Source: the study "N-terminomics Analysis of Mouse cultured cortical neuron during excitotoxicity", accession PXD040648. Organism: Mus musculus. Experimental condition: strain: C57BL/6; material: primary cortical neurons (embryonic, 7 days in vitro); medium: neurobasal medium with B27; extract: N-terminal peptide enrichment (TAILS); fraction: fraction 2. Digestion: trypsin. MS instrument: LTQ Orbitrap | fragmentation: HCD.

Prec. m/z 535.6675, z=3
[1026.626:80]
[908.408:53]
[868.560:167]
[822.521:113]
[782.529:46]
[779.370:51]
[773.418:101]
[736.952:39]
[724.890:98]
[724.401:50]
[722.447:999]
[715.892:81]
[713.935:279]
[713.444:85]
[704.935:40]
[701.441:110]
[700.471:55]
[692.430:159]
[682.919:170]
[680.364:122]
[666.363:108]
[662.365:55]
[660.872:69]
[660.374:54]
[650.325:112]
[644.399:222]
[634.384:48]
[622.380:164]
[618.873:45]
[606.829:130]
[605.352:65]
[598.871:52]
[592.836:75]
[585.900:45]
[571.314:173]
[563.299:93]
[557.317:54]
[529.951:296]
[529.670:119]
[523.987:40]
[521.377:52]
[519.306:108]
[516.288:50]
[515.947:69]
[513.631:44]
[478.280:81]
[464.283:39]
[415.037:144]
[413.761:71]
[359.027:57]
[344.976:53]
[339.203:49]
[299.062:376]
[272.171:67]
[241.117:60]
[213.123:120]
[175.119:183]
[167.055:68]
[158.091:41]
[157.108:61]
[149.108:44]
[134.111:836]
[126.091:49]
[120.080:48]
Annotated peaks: 134.111 = a1, 157.108 = y1-18, 158.091 = y1-17, 175.119 = y1, 272.171 = y2, 521.377 = y8^2, 529.670 = p-18^3, 585.900 = y9^2, 605.352 = y5-17, 622.380 = y5, 713.444 = y12-18^2, 713.935 = y12-17^2, 722.447 = y12^2, 724.401 = b6, 782.529 = y6
Shortlist:
1. [Dimethyl:2H(4)]-EGSEEK[Dimethyl:2H(4)]VK[Dimethyl:2H(4)]PPRPR | 90%
Mods: a deuterated dimethyl label on the N-terminus, a deuterated dimethyl label on K6 and a deuterated dimethyl label on K8 | Elemental formula: C70H109[2H]12N21O21 | Calculated mass: 1603.9799 Da | Intensity explained: 40% | Bond coverage: 8 of 12 | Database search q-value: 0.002 | Protein match: Band 4.1-like protein 1 (Epb41l1, Q9Z2H5) | Position in protein: 562-574 | Organism: Mus musculus | Residues whose order the peaks leave open: G2-E4, P9-R11